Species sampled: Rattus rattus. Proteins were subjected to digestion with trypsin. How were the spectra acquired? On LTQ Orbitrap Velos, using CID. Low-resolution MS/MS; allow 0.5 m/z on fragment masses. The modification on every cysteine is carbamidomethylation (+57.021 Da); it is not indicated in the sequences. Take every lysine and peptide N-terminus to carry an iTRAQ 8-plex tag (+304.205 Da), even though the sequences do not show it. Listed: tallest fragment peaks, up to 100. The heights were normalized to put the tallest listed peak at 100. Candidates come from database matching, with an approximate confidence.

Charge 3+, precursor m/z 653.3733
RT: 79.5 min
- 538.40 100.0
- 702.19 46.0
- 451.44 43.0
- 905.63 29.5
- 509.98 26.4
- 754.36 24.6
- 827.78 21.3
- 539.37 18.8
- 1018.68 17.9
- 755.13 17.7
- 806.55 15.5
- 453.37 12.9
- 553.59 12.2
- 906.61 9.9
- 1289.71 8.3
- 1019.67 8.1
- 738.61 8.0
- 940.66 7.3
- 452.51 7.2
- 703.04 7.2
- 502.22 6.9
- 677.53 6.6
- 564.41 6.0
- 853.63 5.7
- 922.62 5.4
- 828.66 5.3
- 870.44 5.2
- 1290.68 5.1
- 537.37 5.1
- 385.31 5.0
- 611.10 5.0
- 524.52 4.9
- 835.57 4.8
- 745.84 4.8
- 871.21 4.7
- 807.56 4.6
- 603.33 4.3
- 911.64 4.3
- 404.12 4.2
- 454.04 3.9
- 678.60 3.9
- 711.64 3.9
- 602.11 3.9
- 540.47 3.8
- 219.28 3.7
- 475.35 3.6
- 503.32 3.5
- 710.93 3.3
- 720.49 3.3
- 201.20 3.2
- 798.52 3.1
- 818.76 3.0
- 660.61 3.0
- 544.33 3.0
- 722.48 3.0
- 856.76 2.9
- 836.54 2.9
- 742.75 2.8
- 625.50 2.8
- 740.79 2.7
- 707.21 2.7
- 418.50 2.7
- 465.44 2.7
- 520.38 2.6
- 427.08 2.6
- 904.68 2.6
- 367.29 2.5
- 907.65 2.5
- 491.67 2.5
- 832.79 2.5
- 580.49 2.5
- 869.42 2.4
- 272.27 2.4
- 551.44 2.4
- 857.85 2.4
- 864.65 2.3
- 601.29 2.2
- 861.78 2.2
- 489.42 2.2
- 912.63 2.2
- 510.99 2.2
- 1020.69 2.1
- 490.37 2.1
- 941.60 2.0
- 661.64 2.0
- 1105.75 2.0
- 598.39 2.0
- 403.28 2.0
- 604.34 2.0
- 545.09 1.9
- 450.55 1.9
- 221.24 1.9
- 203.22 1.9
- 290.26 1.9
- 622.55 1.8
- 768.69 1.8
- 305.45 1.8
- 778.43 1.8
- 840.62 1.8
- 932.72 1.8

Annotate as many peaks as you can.
451.44 y1 | 538.40 y2 | 738.61 y4 | 853.63 y5 | 940.66 y6 | 465.44 b1 | 564.41 b2 | 677.53 b3 | 806.55 b4 | 905.63 b5 | 453.37 b5++ | 1018.68 b6 | 509.98 b6++ | 1105.75 b7 | 553.59 b7++ | 754.36 b11++ | 835.57 y5-H2O | 1289.71 b9-H2O | 702.19 b10-H2O++ | 452.51 y1 iso1 | 539.37 y2 iso1 | 807.56 b4 iso1 | 906.61 b5 iso1 | 941.60 y6 iso1 | 1019.67 b6 iso1 | 1290.68 b9-H2O iso1

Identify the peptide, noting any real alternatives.
CVLEVISDSLSK
How sure: 99%
Not ruled out: -

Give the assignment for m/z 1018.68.
The ion b6 accounts for m/z 1018.68: the first 6 residues (CVLEVI), charge 1+.